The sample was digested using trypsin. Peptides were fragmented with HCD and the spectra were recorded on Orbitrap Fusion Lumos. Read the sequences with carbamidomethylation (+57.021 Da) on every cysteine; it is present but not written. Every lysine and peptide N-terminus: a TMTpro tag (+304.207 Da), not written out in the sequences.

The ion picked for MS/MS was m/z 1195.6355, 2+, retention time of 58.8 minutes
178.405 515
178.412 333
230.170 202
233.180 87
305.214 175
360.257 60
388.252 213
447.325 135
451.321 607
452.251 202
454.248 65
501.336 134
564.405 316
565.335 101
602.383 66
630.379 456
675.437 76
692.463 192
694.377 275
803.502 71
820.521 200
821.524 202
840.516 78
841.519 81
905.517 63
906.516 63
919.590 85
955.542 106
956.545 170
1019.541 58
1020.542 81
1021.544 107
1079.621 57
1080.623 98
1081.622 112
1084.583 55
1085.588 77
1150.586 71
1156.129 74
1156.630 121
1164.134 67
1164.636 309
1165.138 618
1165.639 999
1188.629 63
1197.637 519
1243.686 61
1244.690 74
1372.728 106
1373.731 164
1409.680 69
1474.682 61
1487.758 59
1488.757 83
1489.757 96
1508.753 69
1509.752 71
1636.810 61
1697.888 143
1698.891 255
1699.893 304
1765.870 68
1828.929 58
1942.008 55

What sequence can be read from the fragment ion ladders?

Taking the precursor at m/z 1195.6355 with its charge of 2+, we get a neutral mass of 2389.256 Da.

y ladder as read from the C-terminus, with water plus a proton (19.018) as the base:
y1 451.321: +432.303 = K(+304.21)
y2 564.405: +113.084 = L/I
y3 692.463: +128.058 = Q
y4 820.521: +128.058 = Q
y5 919.590: +99.069 = V
y6 1079.621: +160.031 = C(+57.02)
Remainder from the last y ion to MH+: 1310.64 = residues left unassigned

Here is the b series, read from the N-terminus and starting from a proton (1.007):
b1 452.251: +451.244 = M(+15.99) with the terminal +304.21
b2 565.335: +113.084 = L/I
b3 694.377: +129.042 = E
b ion 1019.541: +325.164 = residues left unassigned

Between the cleavages of b 1019.541 and y 1079.621, by the precursor mass: 292.11 = a mass that would fit E + Y

From these steps alone: M[+15.9949]LE[325.164 Da][292.11 Da]CVQQLK. L = Leu or Ile.

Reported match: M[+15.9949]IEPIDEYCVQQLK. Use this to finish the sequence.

PID weighs 325.164, for the gap of 325.164.
EY weighs 292.106, for the gap of 292.11.
The whole peptide comes to 2389.252 Da, against 2389.256 measured.

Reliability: almost certain
Labelled peaks: 305.214 tag ion; 451.321 y1; 452.251 b1; 501.336 b2-CH4SO; 564.405 y2; 565.335 b2; 630.379 b3-CH4SO; 675.437 y3-NH3; 692.463 y3; 694.377 b3; 803.502 y4-NH3; 820.521 y4; 821.524 y4 M+1; 840.516 b5-CH4SO; 841.519 b5-CH4SO M+1; 919.590 y5; 955.542 b6-CH4SO; 1019.541 b6; 1079.621 y6; 1084.583 b7-CH4SO